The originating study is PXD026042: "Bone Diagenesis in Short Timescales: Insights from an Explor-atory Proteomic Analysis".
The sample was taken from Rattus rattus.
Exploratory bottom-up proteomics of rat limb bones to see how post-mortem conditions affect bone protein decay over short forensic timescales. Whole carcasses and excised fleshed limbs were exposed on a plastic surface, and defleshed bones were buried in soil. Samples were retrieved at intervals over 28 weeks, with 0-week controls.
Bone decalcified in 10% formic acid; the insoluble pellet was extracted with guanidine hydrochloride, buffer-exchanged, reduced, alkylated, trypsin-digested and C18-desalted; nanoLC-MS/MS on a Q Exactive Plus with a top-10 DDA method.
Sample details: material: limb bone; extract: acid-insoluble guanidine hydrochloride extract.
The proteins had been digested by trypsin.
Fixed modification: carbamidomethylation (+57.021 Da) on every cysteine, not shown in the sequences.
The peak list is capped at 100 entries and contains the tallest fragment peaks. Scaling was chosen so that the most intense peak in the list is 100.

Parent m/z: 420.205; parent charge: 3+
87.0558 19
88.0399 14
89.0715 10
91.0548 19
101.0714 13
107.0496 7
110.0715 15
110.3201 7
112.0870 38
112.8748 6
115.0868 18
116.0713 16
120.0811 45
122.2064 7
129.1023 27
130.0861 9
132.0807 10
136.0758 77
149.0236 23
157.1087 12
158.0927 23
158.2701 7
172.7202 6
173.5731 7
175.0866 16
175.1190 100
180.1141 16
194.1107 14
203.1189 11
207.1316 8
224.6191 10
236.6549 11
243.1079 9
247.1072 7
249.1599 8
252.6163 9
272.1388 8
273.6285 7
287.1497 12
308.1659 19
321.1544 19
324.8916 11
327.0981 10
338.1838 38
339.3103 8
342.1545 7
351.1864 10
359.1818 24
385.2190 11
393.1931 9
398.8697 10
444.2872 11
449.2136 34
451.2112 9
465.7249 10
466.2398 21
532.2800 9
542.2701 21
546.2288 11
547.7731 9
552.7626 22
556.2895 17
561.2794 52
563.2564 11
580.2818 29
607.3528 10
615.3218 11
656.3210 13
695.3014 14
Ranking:
1. M(+15.99)FRLDNQYR | secure
Elemental formula: C54H83N17O16S
Share of listed intensity explained: 49%
Backbone bonds with an ion: 7 of 8
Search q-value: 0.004
Source protein: Myeloperoxidase (Mpo, A0A0G2K1A2)
Residues: 484-492
What each peak is:
* 175.12 = y1
* 136.08 = immonium Y
* 120.08 = immonium F
* 338.18 = y2
* 112.09 = immonium R-NH3
* 449.21 = y3-NH3
* 580.28 = y4
* 158.09 = y1-NH3
* 466.24 = y3
* 321.15 = y2-NH3
* 87.06 = immonium N
* 556.29 = y8^2
* 88.04 = immonium D
* 695.30 = y5
* 101.07 = immonium Q
* 157.11 = y1-H2O
* 563.26 = y4-NH3
* 615.32 = b5-CH4SO
* 385.22 = RLD internal
* 398.87 = precursor-CH4SO^3
* 451.21 = b3
* 547.77 = y8-NH3^2